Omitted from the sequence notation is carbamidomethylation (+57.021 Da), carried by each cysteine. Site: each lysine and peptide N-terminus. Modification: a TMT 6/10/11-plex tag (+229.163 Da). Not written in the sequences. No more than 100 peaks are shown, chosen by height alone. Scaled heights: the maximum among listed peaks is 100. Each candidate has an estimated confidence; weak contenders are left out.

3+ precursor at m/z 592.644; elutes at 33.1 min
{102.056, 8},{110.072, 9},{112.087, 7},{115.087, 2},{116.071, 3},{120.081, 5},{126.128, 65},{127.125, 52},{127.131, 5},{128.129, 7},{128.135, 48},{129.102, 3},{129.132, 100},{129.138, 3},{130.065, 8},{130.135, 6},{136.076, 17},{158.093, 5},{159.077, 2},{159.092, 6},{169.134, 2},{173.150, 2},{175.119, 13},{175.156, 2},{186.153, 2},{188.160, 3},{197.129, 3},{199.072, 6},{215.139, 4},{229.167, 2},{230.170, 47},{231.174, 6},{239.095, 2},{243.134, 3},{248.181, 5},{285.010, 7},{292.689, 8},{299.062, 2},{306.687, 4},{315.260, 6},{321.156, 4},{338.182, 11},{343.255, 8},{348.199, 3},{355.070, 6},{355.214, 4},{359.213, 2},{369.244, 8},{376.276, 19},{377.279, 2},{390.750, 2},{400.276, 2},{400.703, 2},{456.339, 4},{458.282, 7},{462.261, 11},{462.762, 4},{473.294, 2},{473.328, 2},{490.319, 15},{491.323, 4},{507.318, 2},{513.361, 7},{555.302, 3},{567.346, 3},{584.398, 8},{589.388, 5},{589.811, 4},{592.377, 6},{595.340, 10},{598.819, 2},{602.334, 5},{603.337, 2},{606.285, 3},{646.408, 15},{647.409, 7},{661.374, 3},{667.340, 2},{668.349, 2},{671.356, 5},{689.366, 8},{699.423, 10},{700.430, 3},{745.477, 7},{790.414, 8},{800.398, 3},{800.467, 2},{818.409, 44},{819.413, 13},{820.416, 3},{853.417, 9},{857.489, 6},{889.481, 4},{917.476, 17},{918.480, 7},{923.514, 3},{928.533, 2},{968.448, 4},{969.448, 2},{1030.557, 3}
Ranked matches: {"RPEPVDWSLEYR": "very strong"}
Elemental formula: C78[13C]4H123N20[15N]O23
Share of listed intensity explained: 55%
Cleavages seen: 8 of 11
Precursor neutral mass: 1774.910 Da
Labelled peaks:
129.132,tag reporter
126.128,tag reporter
127.125,tag reporter
128.135,tag reporter
230.170,whole tag
136.076,imm(Y)
175.119,y1
338.182,y2
462.261,b6(2+)
595.340,b3-17
853.417,y6
102.056,imm(E)
112.087,imm(R-17)
128.129,tag reporter
130.135,tag reporter
159.092,imm(W)
231.174,whole tag isotope
127.131,tag reporter
158.093,y1-17
306.687,b3(2+)
321.156,y2-17
462.762,b6(2+) isotope
355.214,b4(2+)
589.811,b8-18(2+)
968.448,y7
129.138,tag reporter
555.302,b7(2+)
923.514,b6
598.819,b8(2+)
667.340,y5
969.448,y7 isotope

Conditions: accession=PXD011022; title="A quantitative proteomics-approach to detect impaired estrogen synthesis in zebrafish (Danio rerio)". Derived from Danio rerio. Sample details: material: testis; time: 21 days exposure. Peptides were generated by digestion with trypsin. MS instrument: Q Exactive.